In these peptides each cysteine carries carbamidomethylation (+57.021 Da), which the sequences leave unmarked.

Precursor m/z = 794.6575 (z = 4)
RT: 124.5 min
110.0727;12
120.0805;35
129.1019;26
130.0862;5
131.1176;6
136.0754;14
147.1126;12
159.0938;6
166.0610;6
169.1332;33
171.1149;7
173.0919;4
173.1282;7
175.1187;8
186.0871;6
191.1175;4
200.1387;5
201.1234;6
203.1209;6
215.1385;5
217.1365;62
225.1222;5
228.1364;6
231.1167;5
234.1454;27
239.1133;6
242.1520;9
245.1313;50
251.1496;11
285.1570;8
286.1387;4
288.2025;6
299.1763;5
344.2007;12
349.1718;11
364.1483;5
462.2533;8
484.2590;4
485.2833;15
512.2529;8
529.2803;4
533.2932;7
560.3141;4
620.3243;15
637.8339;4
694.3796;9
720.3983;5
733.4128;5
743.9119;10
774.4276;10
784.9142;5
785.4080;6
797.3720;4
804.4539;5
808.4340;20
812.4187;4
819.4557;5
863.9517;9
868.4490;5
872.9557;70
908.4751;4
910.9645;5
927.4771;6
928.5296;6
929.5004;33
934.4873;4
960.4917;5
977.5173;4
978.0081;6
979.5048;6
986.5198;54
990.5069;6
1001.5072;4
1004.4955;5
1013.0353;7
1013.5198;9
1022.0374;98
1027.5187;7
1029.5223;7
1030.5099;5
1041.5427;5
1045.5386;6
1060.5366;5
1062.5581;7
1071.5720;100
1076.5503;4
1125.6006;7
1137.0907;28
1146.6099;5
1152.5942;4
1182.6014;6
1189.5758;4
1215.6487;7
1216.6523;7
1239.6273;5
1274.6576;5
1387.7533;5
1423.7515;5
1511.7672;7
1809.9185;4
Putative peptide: IHPLAGQGVNMGFGDISSLVHHLSTAAFNGK [probable, 90%]
Mods: none
Calculated monoisotopic mass: 3174.6033 Da
Protein: Ubiquinone biosynthesis monooxygenase COQ6, mitochondrial (Coq6, Q8R1S0)
Location: 379-409
Order taken from the database: I1-H2, P3-G8, V9-M11, G12-F13, G14-I16, S17-V20, L23-G30
Matched peaks: 147.1126 y1; 908.4751 y9; 1045.5386 y10; 1182.6014 y11; 784.9142 y15++; 927.4771 y18++; 1029.5223 y20++; 251.1496 b2; 774.4276 b8; 129.1019 y1-H2O; 130.0862 y1-NH3; 110.0727 imm(H); 120.0805 imm(F)

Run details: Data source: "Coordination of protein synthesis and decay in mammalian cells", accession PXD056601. The sample was obtained from Mus musculus. Digestion of the proteins employed trypsin. Instrument and fragmentation method: Orbitrap Exploris 480, HCD.